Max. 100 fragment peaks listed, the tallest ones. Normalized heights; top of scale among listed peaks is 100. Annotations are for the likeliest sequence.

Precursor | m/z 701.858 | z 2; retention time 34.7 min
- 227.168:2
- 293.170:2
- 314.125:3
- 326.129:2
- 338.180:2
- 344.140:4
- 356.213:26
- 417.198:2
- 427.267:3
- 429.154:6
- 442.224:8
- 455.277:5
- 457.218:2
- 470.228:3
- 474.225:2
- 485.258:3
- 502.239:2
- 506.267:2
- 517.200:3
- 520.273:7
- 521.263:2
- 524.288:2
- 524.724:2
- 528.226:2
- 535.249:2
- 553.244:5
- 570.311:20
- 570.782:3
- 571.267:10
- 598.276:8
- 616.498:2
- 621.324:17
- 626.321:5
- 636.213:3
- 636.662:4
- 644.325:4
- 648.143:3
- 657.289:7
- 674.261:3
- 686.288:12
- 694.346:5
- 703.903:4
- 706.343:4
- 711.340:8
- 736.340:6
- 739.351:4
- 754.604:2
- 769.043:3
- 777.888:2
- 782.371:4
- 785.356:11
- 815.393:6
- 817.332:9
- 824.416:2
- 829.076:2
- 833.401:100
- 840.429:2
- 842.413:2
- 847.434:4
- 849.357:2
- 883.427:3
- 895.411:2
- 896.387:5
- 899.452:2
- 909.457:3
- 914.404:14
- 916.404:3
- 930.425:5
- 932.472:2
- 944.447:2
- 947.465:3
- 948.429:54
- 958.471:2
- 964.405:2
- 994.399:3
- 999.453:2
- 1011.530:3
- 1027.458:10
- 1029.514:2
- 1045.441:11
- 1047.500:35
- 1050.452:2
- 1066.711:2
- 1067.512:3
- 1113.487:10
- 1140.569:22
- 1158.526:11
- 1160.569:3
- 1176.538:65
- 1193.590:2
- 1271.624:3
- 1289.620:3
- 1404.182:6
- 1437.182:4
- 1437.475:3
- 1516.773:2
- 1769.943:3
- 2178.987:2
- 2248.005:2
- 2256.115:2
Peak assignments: 833.401 [y7] | 1176.538 [y10] | 948.429 [y8] | 1047.500 [y9] | 356.213 [b3] | 1140.569 [b10] | 570.311 [b5] | 621.324 [y5] | 1158.526 [y10-H2O] | 571.267 [int(PDTKE)] | 442.224 [int(PDTK)] | 520.273 [y4] | 815.393 [y7-H2O] | 736.340 [y6] | 429.154 [int(DPDT)] | 930.425 [y8-H2O] | 455.277 [b4] | 344.140 [int(EVD)] | 782.371 [b7] | 570.782 [b10²⁺] | 883.427 [b8] | 1011.530 [b9] | 1289.620 [y11] | 1271.624 [b11] | 326.129 [int(EVD-H2O)] | 227.168 [b2] | 457.218 [int(IEVD)] | 1029.514 [y9-H2O] | 417.198 [y7²⁺] | 506.267 [b9²⁺]
Candidate sequences:
#1 IIEVDPDTKEML - confident
Modifications: none; Calculated mass: 1401.7061 Da; Intensity explained: 62%; Cleavages seen: 11 of 11; Protein match: Small ribosomal subunit protein eS17 (RPS17, P08708); Protein positions: 95-106; Protein's organism: Homo sapiens

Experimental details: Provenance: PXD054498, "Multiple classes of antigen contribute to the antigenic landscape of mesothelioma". This one is from Homo sapiens. Recorded for this sample: material: pleural effusion cells; clinical group: epithelioid malignant pleural mesothelioma; extract: HLA class I peptides (W6/32 immunoprecipitation). Take into account that no protease digestion was applied to these peptides. What were the spectra measured on? Bruker Daltonics timsTOF series.